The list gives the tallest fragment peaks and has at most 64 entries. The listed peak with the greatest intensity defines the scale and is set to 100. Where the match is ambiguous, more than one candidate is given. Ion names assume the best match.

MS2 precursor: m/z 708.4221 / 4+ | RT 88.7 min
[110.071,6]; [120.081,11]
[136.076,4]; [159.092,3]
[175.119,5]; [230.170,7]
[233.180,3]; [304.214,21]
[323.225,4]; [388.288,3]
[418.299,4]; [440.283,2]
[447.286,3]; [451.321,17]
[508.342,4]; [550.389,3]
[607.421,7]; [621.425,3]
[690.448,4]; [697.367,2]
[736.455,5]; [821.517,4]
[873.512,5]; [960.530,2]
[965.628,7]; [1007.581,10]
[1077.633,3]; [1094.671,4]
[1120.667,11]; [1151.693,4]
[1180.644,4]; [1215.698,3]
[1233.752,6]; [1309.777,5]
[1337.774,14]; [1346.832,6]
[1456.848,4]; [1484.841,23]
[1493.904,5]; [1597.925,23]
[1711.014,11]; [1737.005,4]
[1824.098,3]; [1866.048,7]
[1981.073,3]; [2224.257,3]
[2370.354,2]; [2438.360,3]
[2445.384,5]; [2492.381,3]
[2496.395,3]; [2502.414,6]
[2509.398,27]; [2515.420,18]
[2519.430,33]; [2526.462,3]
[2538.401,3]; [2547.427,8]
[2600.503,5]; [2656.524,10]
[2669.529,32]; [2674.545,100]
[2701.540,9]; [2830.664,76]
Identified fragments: 175.119 is y1 +R | 607.421 is y2 +K[+304.2071] | 304.214 is y2(2+) | 821.517 is y4 +VD | 1007.581 is y6 +GE | 1120.667 is y7 +L | 1233.752 is y8 +I | 1346.832 is y9 +L | 1493.904 is y10 +F | 1737.005 is y12 +GW | 1866.048 is y13 +E | 1981.073 is y14 +D | 418.299 is b1 +[+304.2071]-L | 965.628 is b3 +K[+304.2071]D | 1094.671 is b4 +E | 1151.693 is b5 +G | 1337.774 is b6 +W | 1484.841 is b7 +F | 1597.925 is b8 +L | 1711.014 is b9 +I | 1824.098 is b10 +L | 2224.257 is b14 | 1309.777 is a6 | 1456.848 is a7 | 2830.664 is precursor | 120.081 is imm(F) | 159.092 is imm(W)
Ranking:
1. [+304.2071]-LK[+304.2071]DEGWFLILGEVDK[+304.2071]R (0.99)
Theoretical neutral mass: 2829.6574 Da
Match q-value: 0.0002
Residues the ladder does not order: G11-E12, V13-D14

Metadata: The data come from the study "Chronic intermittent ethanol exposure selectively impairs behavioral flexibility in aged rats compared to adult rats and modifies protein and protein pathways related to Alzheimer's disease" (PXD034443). Taxonomy: Rattus norvegicus. Recorded for this sample: material: hippocampus; time: young adult (8 weeks old at start); tmt mix: ethanol gavage and water gavage rats; fraction: 14. Digestion: trypsin. Data acquired on Q Exactive HF.